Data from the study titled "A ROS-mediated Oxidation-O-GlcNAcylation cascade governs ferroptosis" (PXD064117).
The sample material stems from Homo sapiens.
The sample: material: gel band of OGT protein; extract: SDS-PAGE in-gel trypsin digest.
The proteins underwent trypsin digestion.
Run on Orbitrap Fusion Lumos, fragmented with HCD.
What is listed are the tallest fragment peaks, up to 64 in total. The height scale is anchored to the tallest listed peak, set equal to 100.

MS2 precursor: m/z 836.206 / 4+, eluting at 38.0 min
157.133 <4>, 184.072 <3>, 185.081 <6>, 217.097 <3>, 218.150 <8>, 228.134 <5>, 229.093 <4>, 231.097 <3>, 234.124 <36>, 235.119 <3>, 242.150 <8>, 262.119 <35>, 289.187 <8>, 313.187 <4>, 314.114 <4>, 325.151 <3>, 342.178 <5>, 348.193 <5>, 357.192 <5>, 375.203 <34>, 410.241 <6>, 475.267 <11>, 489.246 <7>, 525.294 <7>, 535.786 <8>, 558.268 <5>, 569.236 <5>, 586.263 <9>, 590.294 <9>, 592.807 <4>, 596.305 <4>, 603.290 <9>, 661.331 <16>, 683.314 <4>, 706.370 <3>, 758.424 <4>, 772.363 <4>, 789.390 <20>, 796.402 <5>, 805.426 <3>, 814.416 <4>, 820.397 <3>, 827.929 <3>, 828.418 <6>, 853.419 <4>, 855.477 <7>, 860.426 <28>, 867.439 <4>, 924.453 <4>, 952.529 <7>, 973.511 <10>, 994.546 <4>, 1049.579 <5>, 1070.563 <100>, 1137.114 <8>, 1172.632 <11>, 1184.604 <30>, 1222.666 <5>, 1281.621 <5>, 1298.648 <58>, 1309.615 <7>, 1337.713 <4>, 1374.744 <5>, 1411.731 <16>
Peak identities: 375.203 = y3 +PMK | 758.424 = y7 | 855.477 = y8 +P | 952.529 = y9 +P | 1049.579 = y10 +P | 525.294 = y10^2 | 1374.744 = y13 +PDL | 994.546 = y19^2 | 1137.114 = y22^2 +N[Deamidated]GI | 1172.632 = y23^2 +A | 242.150 = b2 +LQ | 313.187 = b3 +A | 342.178 = int(QAAA) | 410.241 = int(PPSK)
Sequence: LQAAATLTEVAN[Deamidated]GIESLGVKPDLPPPPSKAPMK, probable, 90%
Theoretical neutral mass: 3340.7952 Da; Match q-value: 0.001; Source protein: Host cell factor 1 (HCFC1, P51610); Position in protein: 1775-1807; Species: Homo sapiens; Precursor neutral mass: 3340.795 Da